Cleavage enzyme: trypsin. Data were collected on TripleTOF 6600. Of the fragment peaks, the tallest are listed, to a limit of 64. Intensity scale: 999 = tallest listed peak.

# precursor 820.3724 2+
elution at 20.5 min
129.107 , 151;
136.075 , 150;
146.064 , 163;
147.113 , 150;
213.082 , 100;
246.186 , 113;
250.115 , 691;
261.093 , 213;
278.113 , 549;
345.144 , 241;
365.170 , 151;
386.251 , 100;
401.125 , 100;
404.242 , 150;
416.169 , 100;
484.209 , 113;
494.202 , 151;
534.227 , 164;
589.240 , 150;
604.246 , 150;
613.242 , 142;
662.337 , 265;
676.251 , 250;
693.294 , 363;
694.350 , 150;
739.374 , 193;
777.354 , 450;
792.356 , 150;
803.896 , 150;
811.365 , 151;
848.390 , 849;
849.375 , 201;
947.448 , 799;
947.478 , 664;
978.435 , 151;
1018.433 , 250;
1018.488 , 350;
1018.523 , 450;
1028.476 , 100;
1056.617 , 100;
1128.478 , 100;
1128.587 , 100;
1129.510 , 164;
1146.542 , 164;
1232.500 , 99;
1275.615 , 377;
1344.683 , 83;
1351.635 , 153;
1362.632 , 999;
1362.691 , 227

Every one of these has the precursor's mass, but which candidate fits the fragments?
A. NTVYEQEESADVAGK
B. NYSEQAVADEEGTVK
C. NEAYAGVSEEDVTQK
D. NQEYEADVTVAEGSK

It is B, NYSEQAVADEEGTVK.

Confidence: 0.99
Interpreted peaks: y13 at 1362.632; y8 at 848.390; a2 at 250.115; y9 at 947.478; b2 at 278.113; y7 at 777.354; y12 at 1275.615; b6 at 693.294; y10 at 1018.488; y6 at 662.337; b6-NH3 at 676.251; internal SEQ at 345.144; y11 at 1146.542; precursor-H2O^2 at 811.365; b9 at 978.435; Y immonium at 136.075; y1 at 147.113; b5-H2O at 604.246; b7 at 792.356; y2 at 246.186